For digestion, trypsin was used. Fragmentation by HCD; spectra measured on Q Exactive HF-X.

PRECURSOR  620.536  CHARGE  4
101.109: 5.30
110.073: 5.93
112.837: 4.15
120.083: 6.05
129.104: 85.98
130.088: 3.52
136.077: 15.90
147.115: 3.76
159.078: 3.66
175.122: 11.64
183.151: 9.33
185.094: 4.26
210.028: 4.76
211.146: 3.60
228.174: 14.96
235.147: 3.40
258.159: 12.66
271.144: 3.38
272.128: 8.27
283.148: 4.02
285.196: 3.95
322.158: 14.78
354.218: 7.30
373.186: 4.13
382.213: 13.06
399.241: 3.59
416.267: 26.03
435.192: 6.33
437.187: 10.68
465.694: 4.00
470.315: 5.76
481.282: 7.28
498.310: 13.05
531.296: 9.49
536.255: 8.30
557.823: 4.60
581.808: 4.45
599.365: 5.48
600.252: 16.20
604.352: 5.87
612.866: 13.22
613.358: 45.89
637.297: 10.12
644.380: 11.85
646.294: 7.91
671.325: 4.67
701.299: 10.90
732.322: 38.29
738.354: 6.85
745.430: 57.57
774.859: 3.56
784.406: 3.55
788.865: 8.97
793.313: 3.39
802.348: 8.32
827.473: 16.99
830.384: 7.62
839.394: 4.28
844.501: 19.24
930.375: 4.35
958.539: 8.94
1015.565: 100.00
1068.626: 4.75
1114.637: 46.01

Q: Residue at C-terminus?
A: Arginine [R].

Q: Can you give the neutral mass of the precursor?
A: 2478.115 Da = 4 × (m/z − 1.00728).

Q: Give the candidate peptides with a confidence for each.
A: GDVYVHGYREDGDITTTYDM(+15.99)R
Certainty: confident

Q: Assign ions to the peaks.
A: 175.122 is y1, 322.158 is y2, 437.187 is y3, 600.252 is y4, 701.299 is y5, 802.348 is y6, 272.128 is b3, 435.192 is b4, 671.325 is b6, 646.294 is b11^2, 732.322 is b13^2, 788.865 is b14^2, 839.394 is b15^2, 258.159 is y2-CH4SO, 373.186 is y3-CH4SO, 536.255 is y4-CH4SO, 738.354 is y6-CH4SO, 637.297 is b11-H2O^2, 830.384 is b15-H2O^2, 110.073 is H immonium, 136.077 is Y immonium

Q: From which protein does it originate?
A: Phosphoketolase family protein (KII88_08430, A0AB35G1H8, Leuconostoc gelidum), residues 731 to 751; the same sequence is also encoded elsewhere (other genes: 1).

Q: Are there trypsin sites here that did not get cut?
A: The enzyme failed to cut after R9, giving a count of 1.

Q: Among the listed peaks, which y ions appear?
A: y1, y2, y3, y4, y5 and y6.

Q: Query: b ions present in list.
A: b3, b4, b6, b11, b13, b14 and b15.